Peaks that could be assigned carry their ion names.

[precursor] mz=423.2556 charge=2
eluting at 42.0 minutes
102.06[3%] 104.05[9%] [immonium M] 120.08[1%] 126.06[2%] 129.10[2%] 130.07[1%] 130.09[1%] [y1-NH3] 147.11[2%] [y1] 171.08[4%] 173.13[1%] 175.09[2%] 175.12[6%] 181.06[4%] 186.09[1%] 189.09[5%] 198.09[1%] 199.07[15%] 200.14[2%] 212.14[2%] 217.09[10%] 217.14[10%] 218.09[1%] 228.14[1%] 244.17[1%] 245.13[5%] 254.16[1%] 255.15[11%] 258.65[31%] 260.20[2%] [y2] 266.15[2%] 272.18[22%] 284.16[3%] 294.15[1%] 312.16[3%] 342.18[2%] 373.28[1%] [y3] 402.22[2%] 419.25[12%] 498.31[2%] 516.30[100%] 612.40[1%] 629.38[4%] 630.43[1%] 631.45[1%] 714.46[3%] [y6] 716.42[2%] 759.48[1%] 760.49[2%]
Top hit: MNNLLLK
Posterior probability: 0.90
Formula: C37H68N10O10S; Calculated monoisotopic mass: 844.4841 Da; Error: +14.9 ppm; Share of listed intensity explained: 6%; Bonds covered: 4 of 6; Protein's organism: Carnobacterium divergens

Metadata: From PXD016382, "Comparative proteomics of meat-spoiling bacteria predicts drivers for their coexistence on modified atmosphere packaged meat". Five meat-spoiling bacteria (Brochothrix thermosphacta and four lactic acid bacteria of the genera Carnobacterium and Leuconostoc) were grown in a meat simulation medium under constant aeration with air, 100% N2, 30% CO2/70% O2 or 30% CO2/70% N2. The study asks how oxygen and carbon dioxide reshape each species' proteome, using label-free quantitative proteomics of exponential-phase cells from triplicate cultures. Sample conditions: material: bacterial cells; medium: meat simulation medium; time: exponential growth phase. Protein digestion was performed with trypsin. Acquisition details: instrument Q Exactive HF-X, fragmentation HCD.